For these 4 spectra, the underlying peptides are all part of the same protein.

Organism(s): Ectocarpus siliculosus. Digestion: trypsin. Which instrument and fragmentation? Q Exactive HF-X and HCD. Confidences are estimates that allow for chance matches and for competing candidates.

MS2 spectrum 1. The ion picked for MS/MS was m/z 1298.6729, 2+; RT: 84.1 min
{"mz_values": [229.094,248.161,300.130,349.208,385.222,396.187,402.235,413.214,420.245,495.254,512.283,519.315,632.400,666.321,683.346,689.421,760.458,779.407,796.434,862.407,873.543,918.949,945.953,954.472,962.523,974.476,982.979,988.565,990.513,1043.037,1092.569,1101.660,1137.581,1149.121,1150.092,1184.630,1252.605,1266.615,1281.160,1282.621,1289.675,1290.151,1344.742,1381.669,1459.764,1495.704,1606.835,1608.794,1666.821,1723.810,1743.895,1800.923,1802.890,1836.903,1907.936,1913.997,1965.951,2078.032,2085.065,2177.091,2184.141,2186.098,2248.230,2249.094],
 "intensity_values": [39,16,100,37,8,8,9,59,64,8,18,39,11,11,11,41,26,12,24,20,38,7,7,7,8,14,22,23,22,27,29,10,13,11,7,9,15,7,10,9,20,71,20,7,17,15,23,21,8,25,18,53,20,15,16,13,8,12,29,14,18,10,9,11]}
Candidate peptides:
1. NNAIVGNIGHFDNEIDLAGLVATTK | 99%
Ion assignments: 248.161 y(2); 349.208 y(3); 420.245 y(4); 519.315 y(5); 632.400 y(6); 689.421 y(7); 760.458 y(8); 873.543 y(9); 988.565 y(10); 1101.660 y(11); 1344.742 y(13); 1459.764 y(14); 1606.835 y(15); 1743.895 y(16); 1800.923 y(17); 1913.997 y(18); 2085.065 y(20); 1043.037 y(20)(2+); 2184.141 y(21); 1092.569 y(21)(2+); 1149.121 y(22)(2+); 1184.630 y(23)(2+); 229.094 b(2); 300.130 b(3); 413.214 b(4); 512.283 b(5); 683.346 b(7); 796.434 b(8); 990.513 b(10); 1137.581 b(11); 1252.605 b(12); 1495.704 b(14); 1608.794 b(15); 1723.810 b(16); 862.407 b(16)(2+); 1836.903 b(17); 918.949 b(17)(2+); 1907.936 b(18); 954.472 b(18)(2+); 982.979 b(19)(2+); 2078.032 b(20); 2177.091 b(21); 402.235 y(4)-H2O; 396.187 b(4)-NH3; 495.254 b(5)-NH3; 666.321 b(7)-NH3; 779.407 b(8)-NH3; 945.953 b(18)-NH3(2+); 974.476 b(19)-NH3(2+); 385.222 a(4); 962.523 a(10); 1289.675 precursor-H2O(2+); 1290.151 precursor-NH3(2+)

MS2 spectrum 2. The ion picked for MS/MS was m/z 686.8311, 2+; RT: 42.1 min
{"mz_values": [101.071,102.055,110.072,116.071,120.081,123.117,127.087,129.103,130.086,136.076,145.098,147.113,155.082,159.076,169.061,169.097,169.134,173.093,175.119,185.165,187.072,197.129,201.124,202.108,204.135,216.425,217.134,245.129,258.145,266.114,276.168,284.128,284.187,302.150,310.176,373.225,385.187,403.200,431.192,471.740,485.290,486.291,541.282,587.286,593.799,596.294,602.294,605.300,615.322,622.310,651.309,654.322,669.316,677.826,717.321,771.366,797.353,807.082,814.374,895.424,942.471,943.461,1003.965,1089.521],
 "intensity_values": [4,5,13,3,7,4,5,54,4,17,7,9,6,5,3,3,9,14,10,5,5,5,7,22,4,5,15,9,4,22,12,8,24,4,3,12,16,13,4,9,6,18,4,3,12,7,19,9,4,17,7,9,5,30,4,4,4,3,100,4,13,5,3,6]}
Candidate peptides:
1. EGPFKPDTYRY | 99%
Ion assignments: 602.294 y(4); 717.321 y(5); 814.374 y(6); 942.471 y(7); 471.740 y(7)(2+); 593.799 y(9)(2+); 622.310 y(10)(2+); 187.072 b(2); 284.128 b(3); 431.192 b(4); 771.366 b(7); 596.294 b(10)(2+); 797.353 y(6)-NH3; 169.061 b(2)-H2O; 266.114 b(3)-H2O; 541.282 b(5)-H2O; 587.286 b(10)-H2O(2+); 102.055 a(1); 159.076 a(2); 403.200 a(4); 677.826 precursor-H2O(2+); 127.087 internal-GP-CO; 155.082 internal-GP; 217.134 internal-PF-CO; 245.129 internal-PF; 276.168 internal-FK; 302.150 internal-GPF; 373.225 internal-PFK; 120.081 imm(F); 136.076 imm(Y)

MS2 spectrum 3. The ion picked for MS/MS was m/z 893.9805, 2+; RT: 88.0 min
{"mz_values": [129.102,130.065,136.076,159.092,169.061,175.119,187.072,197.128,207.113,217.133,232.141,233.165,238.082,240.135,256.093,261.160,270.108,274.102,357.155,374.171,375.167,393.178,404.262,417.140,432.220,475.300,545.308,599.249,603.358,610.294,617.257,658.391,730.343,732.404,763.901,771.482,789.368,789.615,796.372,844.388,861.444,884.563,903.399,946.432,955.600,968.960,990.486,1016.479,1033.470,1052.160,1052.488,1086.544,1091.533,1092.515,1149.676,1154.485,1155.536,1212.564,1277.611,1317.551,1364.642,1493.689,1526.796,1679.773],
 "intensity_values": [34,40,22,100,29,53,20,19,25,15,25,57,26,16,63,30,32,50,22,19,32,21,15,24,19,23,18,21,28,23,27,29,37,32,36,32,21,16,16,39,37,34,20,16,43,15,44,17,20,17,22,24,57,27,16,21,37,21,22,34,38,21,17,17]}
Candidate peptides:
1. FIFDDGHAIILLAEGR | 99%
Ion assignments: 175.119 y(1); 232.141 y(2); 432.220 y(4); 545.308 y(5); 658.391 y(6); 884.563 y(8); 955.600 y(9); 1149.676 y(11); 1526.796 y(14); 763.901 y(14)(2+); 261.160 b(2); 903.399 b(8); 1016.479 b(9); 233.165 a(2)
Further peaks fit a co-eluting peptide: EGSFPGDM(ox)SLINPFEKEWESWTEEEQATKR, charge 4, m/z 894.16; its peaks: 187.072 b(2); 274.102 b(3); 404.262 y(3); 475.300 y(4); 603.358 y(5); 732.404 y(6); 861.444 y(7); 990.486 y(8); 1091.533 y(9); 1277.611 y(10); 1364.642 y(11); 1493.689 y(12); 1679.773 y(13)

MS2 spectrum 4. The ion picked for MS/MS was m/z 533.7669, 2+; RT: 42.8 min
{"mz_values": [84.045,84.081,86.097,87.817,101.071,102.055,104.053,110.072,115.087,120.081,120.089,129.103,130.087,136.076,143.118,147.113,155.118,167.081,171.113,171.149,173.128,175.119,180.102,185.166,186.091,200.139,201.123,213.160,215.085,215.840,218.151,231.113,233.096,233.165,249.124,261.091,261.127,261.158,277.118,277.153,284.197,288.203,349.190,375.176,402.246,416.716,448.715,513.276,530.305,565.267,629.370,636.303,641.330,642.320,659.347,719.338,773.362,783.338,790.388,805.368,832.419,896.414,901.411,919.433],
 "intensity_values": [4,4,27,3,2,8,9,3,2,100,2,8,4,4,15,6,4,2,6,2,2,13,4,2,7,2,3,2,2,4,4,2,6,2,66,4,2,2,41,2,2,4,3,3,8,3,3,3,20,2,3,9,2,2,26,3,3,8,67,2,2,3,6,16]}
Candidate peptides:
1. GIIM(ox)ATDMAK | 99%
Ion assignments: 147.113 y(1); 218.151 y(2); 349.190 y(3); 565.267 y(5); 636.303 y(6); 783.338 y(7); 896.414 y(8); 448.715 y(8)(2+); 171.113 b(2); 284.197 b(3); 129.103 y(1)-H2O; 130.087 y(1)-NH3; 200.139 y(2)-H2O; 201.123 y(2)-NH3; 719.338 y(7)-CH4SO; 832.419 y(8)-CH4SO; 416.716 y(8)-CH4SO(2+); 143.118 a(2); 84.081 imm(K-NH3); 86.097 imm(L/I); 104.053 imm(M)
Further peaks fit a co-eluting peptide: FEMEQNLR, charge 2, m/z 533.75; its peaks: 175.119 y(1); 277.118 b(2); 288.203 y(2); 402.246 y(3); 530.305 y(4); 659.347 y(5); 790.388 y(6); 919.433 y(7)

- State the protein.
  Adenosylhomocysteinase (SAH1, D7G8Q4).

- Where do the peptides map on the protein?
  GIIMATDMAK (325-334), NNAIVGNIGHFDNEIDLAGLVATTK (337-361), FIFDDGHAIILLAEGR (372-387), EGPFKPDTYRY (469-479).

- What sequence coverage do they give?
  62 of 479 residues covered (13%).